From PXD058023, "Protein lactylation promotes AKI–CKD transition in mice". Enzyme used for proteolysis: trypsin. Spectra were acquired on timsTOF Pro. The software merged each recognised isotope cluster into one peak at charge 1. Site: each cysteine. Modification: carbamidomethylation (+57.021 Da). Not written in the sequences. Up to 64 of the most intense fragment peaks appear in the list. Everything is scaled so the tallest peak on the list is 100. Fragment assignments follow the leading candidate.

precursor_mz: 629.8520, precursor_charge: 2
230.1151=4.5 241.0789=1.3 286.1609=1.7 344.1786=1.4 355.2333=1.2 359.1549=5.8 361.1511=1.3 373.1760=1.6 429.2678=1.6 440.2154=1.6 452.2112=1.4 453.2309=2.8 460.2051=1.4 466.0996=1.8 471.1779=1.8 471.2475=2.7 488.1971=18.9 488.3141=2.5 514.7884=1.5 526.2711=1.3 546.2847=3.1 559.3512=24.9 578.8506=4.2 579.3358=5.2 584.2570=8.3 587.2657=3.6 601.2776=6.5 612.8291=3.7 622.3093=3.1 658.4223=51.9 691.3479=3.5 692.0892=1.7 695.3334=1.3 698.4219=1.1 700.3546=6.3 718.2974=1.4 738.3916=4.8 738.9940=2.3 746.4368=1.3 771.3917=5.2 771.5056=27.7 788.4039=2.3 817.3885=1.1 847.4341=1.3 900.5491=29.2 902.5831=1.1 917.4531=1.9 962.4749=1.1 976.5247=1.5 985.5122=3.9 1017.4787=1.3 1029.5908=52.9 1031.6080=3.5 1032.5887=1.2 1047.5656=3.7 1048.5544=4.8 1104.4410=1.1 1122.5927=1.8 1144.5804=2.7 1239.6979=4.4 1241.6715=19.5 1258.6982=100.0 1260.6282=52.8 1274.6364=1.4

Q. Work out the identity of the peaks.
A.
y3 +K(hib)VR: 488.3141
y4 +A: 559.3512
y5 +V: 658.4223
y6 +I: 771.5056
y7 +E: 900.5491
y8 +E: 1029.5908
y9 2+ +Q: 579.3358
b2 +TQ: 230.1151
b3 +E: 359.1549
b4 +E: 488.1971
b5 +I: 601.2776
b6 +V: 700.3546
b7 +A: 771.3917
b8 +K(hib): 985.5122
b4-NH3: 471.1779
b5-NH3: 584.2570
a4: 460.2051
parent: 1258.6982

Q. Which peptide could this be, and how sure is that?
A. TQEEIVAK(hib)VR [90%]

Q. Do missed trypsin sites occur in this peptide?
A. No missed cleavages.

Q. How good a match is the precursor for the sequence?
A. With a calculated m/z of 629.8537, the error comes to -2.7 ppm.